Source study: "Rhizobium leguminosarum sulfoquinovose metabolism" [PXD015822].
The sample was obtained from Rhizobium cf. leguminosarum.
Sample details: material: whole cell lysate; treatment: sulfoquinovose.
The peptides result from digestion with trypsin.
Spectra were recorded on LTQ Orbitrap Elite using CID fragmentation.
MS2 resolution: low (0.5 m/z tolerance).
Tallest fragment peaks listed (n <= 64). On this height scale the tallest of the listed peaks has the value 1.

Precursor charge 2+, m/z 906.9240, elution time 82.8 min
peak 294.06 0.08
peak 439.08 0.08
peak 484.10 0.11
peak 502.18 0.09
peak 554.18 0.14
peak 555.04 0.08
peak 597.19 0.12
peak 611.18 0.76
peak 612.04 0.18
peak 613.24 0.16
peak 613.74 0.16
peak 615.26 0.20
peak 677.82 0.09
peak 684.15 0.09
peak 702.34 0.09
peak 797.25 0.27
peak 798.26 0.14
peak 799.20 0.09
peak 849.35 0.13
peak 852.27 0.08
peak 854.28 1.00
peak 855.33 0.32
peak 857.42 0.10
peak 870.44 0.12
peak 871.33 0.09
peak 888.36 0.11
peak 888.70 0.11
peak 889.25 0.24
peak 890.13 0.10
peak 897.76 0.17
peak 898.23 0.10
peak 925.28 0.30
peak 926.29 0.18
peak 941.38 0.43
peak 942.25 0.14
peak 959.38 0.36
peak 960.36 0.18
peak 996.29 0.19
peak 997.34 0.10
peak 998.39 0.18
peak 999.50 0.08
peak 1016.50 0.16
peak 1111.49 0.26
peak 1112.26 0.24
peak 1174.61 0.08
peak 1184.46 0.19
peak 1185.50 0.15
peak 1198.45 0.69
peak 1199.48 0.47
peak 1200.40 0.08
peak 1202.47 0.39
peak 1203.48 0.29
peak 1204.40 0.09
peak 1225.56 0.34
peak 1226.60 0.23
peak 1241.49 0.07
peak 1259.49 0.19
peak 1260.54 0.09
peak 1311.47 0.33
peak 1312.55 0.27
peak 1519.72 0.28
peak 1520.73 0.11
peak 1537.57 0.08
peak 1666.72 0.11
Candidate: GTVMLISDAAGWGDYEK (prob. 0.99)
Elemental formula: C80H121N19O27S | Bond coverage: 12 of 16 | Order not fixed by the main ion series: G1-L5
Fragment ions:
- y7, 854.28
- y5, 611.18
- y11, 1198.45
- y11 isotope, 1199.48
- b10-H2O, 941.38
- b12, 1202.47
- b10, 959.38
- y12, 1311.47
- y7 isotope, 855.33
- y8, 925.28
- b12 isotope, 1203.48
- y12 isotope, 1312.55
- y6, 797.25
- y10, 1111.49
- b6, 615.26
- b13, 1259.49
- b12-H2O, 1184.46
- y9, 996.29
- b11-H2O, 998.39
- y5 isotope, 612.04
- b10 isotope, 960.36
- y8 isotope, 926.29
- parent-H2O++, 897.76
- b11, 1016.50
- b12-H2O isotope, 1185.50
- b10-H2O isotope, 942.25
- y4, 554.18
- y6 isotope, 798.26
- b6-H2O, 597.19
- b9-H2O, 870.44
- b16, 1666.72
- b5-H2O, 484.10
- b9, 888.36
- y9 isotope, 997.34
- b7, 702.34
- b5, 502.18
- b13 isotope, 1260.54
- b15, 1537.57
- y3, 439.08
- b11-H2O isotope, 999.50
- a12, 1174.61
- b13-H2O, 1241.49